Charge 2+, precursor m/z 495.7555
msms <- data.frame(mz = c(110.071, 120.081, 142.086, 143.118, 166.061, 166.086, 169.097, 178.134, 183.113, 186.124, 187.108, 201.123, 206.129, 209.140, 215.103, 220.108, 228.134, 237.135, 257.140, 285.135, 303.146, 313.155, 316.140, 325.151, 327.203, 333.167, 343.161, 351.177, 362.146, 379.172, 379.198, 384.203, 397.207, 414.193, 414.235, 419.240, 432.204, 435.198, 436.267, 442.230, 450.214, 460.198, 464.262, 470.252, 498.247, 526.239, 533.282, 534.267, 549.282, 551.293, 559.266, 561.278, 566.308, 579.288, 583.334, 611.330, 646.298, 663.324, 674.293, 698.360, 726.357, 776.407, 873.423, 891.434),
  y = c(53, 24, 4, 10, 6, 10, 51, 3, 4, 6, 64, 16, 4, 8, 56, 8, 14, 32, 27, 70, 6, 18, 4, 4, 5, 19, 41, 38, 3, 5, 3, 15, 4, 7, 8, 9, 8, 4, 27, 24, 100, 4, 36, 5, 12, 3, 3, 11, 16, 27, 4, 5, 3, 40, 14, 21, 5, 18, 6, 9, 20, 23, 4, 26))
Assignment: VDLNVHFF
Match probability: 0.99
Alternatives: n/a
PTMs: none; Formula: C48H67N11O12; Precursor error: -0.6 ppm; Matched intensity: 53%; Bonds covered: 7 of 7; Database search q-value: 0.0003; Protein: Isocitrate dehydrogenase [NADP] (idh-1, H9G2T4); Species: Caenorhabditis elegans; Neutral mass: 989.496 Da; Stretches of unproven order: none
Fragment matches:
110.071,imm H
120.081,imm F
166.086,y1
187.108,a2
215.103,b2
313.155,y2
327.203,internal-LNV
343.161,internal-DLN
351.177,internal-NVH
384.203,internal-VHF
414.235,a4
432.204,y3-H2O
442.230,b4
450.214,y3
464.262,internal-LNVH
498.247,internal-NVHF
549.282,y4
646.298,y5-NH3
663.324,y5
776.407,y6
873.423,y7-H2O
891.434,y7

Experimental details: The analysed material came from Caenorhabditis elegans. Sample details: strain: syp-4::ha(ie29); gfp::cosa-1(meIs8); genotype: HA-tagged SYP-4, GFP-tagged COSA-1; material: meiotic nuclei from germline; time: young adult (48 hours after L1); medium: peptone-enriched nematode growth medium with E. coli OP50; treatment: bait: anti-HA antibody (SYP-4::HA); extract: anti-HA immunoprecipitation, in-gel digestion. The enzyme used for digestion was chymotrypsin.